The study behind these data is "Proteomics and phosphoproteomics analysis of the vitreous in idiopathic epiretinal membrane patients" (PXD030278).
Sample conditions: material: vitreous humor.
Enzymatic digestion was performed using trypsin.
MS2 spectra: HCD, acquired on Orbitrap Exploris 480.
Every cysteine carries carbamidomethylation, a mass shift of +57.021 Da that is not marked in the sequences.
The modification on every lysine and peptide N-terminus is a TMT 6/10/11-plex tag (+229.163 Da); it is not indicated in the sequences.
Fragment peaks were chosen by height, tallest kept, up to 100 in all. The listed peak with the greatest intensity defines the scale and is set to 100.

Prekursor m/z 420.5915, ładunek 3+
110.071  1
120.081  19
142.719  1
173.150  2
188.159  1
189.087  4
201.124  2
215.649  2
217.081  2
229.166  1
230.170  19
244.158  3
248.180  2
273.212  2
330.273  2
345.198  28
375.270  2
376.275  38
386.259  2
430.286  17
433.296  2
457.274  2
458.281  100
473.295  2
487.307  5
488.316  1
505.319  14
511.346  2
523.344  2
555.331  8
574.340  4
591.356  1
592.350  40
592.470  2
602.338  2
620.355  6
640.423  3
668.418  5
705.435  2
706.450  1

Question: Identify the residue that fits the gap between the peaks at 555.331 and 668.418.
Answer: The gap comes to 113.087. The residue that fits is leucine or isoleucine (L/I), residue mass 113.084.

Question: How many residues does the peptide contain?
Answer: Residues: 7.

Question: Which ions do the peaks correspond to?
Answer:
| m/z | ion |
|---|---|
| 189.09 | int. SE-CO |
| 201.12 | int. IS |
| 217.08 | int. SE |
| 230.17 | tag ion |
| 244.16 | y2-H2O(2+) |
| 345.20 | b1 |
| 376.28 | y1 |
| 430.29 | a2 |
| 458.28 | b2 |
| 487.31 | y2-H2O |
| 505.32 | y2 |
| 555.33 | b3 |
| 574.34 | y3-H2O |
| 592.35 | y3 |
| 640.42 | a4 |
| 668.42 | b4 |
| 705.44 | y4 |

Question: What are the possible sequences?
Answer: DLPISEK
ID confidence: almost certain, 99%

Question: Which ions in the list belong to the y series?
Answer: y1, y2, y3 and y4.

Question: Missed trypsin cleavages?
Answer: No missed sites.

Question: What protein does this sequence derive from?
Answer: Clusterin-like protein 1 (CLUL1, Q15846), residues 163 to 169.